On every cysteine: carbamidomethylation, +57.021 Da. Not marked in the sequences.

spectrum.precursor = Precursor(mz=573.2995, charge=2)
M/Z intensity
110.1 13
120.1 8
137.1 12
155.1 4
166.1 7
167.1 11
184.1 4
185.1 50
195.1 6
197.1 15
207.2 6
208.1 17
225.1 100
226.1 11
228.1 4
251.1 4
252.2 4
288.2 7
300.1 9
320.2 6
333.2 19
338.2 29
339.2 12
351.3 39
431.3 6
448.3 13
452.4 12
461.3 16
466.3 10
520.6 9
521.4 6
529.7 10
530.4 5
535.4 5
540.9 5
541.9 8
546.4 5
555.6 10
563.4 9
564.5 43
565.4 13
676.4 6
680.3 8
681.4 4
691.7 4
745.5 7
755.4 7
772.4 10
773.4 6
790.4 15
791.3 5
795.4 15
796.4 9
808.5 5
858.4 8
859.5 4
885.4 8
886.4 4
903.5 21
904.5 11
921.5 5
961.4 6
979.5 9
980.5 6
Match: SHLNLDDR[+10.0083]R[+10.0083]
Posterior probability: 0.99
Modifications: a heavy SILAC label on R8 and a heavy SILAC label on R9
Elemental formula: C33[13C]12H76N10[15N]8O16
Calculated monoisotopic mass: 1144.5852 Da
Precursor mass error: -0.7 ppm
Matched intensity: 64%
Taxon: Homo sapiens
Residues the ladder does not order: S1-H2, L5-D6
Assigned peaks: b2 (225.1), y1 (185.1), precursor-H2O²⁺ (564.5), y2 (351.3), b3 (338.2), y7-H2O (903.5), y2-H2O (333.2), b2-NH3 (208.1), y7²⁺ (461.3), y6-H2O (790.4), a2 (197.1), b7 (795.4), imm. H (110.1), y3-H2O (448.3), b4 (452.4), y1-H2O (167.1), y3 (466.3), b7 iso1 (796.4), b6 (680.3), b8 (961.4), y5-H2O (676.4), b3-H2O (320.2), b2-H2O (207.2), y7 (921.5), y6 (808.5), b6 iso1 (681.4)

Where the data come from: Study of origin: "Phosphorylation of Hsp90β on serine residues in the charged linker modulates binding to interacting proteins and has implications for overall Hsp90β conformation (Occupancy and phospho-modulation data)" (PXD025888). Origin (species): Homo sapiens. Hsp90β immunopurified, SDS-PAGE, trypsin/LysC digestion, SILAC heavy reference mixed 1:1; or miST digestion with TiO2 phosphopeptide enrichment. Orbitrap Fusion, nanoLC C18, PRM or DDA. Acquired on Orbitrap Fusion. Fragment tolerance: 0.5 m/z.